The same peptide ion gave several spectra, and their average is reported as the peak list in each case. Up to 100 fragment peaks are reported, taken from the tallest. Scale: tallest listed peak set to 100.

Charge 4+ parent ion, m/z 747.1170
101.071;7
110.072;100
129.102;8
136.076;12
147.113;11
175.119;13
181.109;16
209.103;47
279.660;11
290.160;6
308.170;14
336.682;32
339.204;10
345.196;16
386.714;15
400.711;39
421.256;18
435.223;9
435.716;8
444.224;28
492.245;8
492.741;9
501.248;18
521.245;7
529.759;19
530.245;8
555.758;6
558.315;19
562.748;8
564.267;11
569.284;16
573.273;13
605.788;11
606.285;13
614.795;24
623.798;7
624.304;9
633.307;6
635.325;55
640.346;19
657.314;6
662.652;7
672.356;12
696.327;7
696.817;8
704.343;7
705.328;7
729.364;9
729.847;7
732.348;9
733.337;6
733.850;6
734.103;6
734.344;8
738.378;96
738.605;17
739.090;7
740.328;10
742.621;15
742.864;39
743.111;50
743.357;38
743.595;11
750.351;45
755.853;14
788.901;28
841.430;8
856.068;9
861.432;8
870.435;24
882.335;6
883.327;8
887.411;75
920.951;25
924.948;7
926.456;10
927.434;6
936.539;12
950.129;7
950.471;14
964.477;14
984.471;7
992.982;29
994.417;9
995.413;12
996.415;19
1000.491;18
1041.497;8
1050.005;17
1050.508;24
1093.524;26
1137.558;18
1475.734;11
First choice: HAVIHNQSNGSTYTPLQHIHNGQGAF(+0.98)R, 0.99
Formula: C129H193N43O40
Share of listed intensity explained: 78%
Bonds covered: 20 of 26
From protein: 2-oxoglutarate dehydrogenase E1 component (sucA, P0AFG3)
Location: 627-653
Species: Escherichia coli
Order not shown by the fragments: P15-L16, N21-F26
Interpreted peaks:
175.119 y1
750.351 y7
887.411 y8
1000.491 y9
1137.558 y10
569.284 y10^2+
633.307 y11^2+
1475.734 y13
738.378 y13^2+
788.901 y14^2+
870.435 y15^2+
920.951 y16^2+
964.477 y17^2+
992.982 y18^2+
1093.524 y20^2+
926.456 y25^3+
950.129 y26^3+
209.103 b2
308.170 b3
421.256 b4
558.315 b5
279.660 b5^2+
672.356 b6
336.682 b6^2+
400.711 b7^2+
444.224 b8^2+
501.248 b9^2+
529.759 b10^2+
573.273 b11^2+
623.798 b12^2+
705.328 b13^2+
755.853 b14^2+
924.948 b17^2+
662.652 b18^3+
1050.005 b19^2+
733.337 y7-NH3
861.432 y15-H2O^2+
290.160 b3-H2O
435.223 b8-H2O^2+
435.716 b8-NH3^2+
984.471 b9-NH3
492.245 b9-H2O^2+
492.741 b9-NH3^2+
1041.497 b10-NH3
521.245 b10-NH3^2+
564.267 b11-H2O^2+
614.795 b12-H2O^2+
696.327 b13-H2O^2+
696.817 b13-NH3^2+
181.109 a2
742.621 precursor-H2O^4+
742.864 precursor-NH3^4+
339.204 int PLQ
101.071 imm(Q)
110.072 imm(H)
136.076 imm(Y)
624.304 b12^2+ iso1
743.111 precursor-NH3^4+ iso1
743.357 precursor-NH3^4+ iso2
743.595 precursor-NH3^4+ iso3
950.471 y26^3+ iso1
1050.508 b19^2+ iso1

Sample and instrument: This sample is of Escherichia coli origin. For these spectra the fragmentation method was HCD.